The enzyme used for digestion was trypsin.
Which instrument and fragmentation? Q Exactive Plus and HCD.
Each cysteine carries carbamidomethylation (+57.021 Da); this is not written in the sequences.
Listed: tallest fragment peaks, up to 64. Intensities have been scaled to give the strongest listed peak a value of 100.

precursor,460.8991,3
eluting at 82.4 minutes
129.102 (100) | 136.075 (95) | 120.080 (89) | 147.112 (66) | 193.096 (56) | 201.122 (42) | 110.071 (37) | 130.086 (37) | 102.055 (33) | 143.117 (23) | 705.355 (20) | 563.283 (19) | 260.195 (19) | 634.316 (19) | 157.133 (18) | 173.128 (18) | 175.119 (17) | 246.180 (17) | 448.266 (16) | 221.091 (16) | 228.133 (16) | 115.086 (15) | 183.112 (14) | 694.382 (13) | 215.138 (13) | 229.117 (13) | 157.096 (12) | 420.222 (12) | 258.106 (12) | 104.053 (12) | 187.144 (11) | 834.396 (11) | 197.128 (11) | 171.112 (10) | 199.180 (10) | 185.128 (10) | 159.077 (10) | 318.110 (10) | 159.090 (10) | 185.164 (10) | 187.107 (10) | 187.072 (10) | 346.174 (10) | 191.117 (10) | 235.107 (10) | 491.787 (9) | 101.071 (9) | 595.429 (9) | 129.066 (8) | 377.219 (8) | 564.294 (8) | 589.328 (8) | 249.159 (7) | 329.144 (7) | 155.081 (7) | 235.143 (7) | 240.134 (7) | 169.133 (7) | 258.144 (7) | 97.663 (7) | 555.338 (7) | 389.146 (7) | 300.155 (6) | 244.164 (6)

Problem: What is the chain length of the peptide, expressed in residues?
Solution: 14 amino acid residues.

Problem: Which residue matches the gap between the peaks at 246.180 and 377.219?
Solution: That is a gap of 131.039, so it matches methionine (M) (residue mass 131.040).

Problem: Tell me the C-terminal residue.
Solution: Lysine (K).

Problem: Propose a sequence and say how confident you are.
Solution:
- GYVGAVEAADAMVK (confidence 99%)

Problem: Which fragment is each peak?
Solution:
  102.055 immonium E
  104.053 immonium M
  129.102 y1-H2O
  130.086 y1-NH3
  136.075 immonium Y
  147.112 y1
  193.096 a2
  221.091 b2
  228.133 int(VGA)
  246.180 y2
  258.106 int(AAD)
  300.155 int(AVE)
  318.110 int(DAM)
  329.144 int(AADA)
  377.219 y3
  389.146 int(ADAM)
  563.283 y5
  634.316 y6
  705.355 y7
  834.396 y8

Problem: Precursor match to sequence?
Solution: The theoretical m/z is 460.8991, which gives an error of 0.0 ppm.

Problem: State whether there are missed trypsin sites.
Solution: Zero missed sites.